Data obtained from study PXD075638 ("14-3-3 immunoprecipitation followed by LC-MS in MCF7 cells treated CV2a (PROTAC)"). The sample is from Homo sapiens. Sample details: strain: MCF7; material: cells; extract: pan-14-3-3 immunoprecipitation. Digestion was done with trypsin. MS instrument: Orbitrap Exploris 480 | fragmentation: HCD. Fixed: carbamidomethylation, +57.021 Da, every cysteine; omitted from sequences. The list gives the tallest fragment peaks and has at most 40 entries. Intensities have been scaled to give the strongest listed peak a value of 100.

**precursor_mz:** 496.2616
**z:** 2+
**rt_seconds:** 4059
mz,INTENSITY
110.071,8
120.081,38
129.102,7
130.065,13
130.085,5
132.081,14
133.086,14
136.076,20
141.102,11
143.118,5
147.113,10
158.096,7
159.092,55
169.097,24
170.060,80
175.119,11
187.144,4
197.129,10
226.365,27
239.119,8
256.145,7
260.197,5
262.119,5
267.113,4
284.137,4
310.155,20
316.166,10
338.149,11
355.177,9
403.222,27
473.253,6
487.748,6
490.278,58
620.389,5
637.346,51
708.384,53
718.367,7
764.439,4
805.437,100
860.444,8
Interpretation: WPAFPAFR
Assignment confidence: 0.99
PTMs: none | Formula: C51H66N12O9 | Monoisotopic mass: 990.5076 Da | Precursor mass error: +1.1 ppm | Explained intensity: 61% | Bonds covered: 5 of 7 | Protein match: DENN domain-containing protein 4B (DENND4B, O75064) | Position in protein: 324-331 | Protein's organism: Homo sapiens
Fragment ions:
175.119,y1
490.278,y4
637.346,y5
708.384,y6
805.437,y7
403.222,y7++
284.137,b2
355.177,b3
473.253,y4-NH3
256.145,a2
487.748,precursor-NH3++
141.102,internal PA-CO
169.097,internal PA
316.166,internal PAF
120.081,imm(F)
159.092,imm(W)